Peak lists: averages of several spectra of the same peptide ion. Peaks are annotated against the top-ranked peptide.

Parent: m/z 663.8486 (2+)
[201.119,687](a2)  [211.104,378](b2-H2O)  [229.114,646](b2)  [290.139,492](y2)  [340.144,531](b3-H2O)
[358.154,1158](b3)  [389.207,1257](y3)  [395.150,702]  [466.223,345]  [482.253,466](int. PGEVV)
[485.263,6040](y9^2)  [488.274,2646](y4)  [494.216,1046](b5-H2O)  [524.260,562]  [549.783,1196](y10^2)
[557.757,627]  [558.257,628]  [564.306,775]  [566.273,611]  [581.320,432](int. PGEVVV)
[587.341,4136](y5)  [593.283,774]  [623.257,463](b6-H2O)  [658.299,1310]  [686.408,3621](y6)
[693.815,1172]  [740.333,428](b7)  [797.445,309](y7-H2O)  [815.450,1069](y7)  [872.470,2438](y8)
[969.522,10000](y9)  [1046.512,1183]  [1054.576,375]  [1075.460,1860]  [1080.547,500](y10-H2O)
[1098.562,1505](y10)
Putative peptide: EVEPGEVVVVDR
ID confidence: firm, 99%
Alternative assignments: none
Mods: none
Explained intensity: 79%

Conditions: This sample is of Zea mays origin. Peptide fragmentation: CID.